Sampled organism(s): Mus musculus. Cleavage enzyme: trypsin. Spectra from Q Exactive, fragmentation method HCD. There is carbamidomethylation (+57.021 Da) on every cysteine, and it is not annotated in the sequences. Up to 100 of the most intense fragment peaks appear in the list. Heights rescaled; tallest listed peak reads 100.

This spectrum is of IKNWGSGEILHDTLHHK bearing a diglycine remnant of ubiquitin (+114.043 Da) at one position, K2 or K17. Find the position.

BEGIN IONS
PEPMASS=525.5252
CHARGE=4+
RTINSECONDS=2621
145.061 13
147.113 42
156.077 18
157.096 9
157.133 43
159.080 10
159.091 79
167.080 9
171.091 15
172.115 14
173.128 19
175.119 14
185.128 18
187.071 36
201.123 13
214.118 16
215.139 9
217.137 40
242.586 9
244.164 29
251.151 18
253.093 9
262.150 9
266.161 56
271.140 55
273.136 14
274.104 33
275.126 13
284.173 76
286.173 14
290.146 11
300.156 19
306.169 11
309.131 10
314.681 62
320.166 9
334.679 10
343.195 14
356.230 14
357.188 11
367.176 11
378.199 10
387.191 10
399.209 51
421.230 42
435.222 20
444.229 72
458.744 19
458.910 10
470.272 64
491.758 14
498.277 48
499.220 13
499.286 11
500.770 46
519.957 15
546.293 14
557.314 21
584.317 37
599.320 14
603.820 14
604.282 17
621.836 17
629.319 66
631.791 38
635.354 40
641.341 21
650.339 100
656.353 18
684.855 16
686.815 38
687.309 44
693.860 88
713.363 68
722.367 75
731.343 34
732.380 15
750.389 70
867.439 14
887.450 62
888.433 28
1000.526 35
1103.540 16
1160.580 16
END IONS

The fragment evidence, y2 at 284.173, y11++ at 650.339 and y12++ at 693.860, agrees with K2 but not with K17. The peptide is IK(+114.04)NWGSGEILHDTLHHK, with the modification on K2.

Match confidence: 99%
Fragment ions: {"147.113": "y1", "284.173": "y2", "421.230": "y3", "635.354": "y5", "750.389": "y6", "887.450": "y7", "444.229": "y7++", "1000.526": "y8", "500.770": "y8++", "557.314": "y9++", "621.836": "y10++", "650.339": "y11++", "693.860": "y12++", "722.367": "y13++", "356.230": "b2", "470.272": "b3", "656.353": "b4", "713.363": "b5", "357.188": "b5++", "266.161": "y2-H2O", "732.380": "y6-H2O", "435.222": "y7-H2O++", "491.758": "y8-H2O++", "641.341": "y11-H2O++", "684.855": "y12-H2O++", "320.166": "b4-NH3++", "145.061": "int. GS", "187.071": "int. GE", "215.139": "int. TL", "251.151": "int. LH", "253.093": "int. HD", "274.104": "int. SGE", "275.126": "int. HH", "300.156": "int. GEI", "159.091": "immonium W"}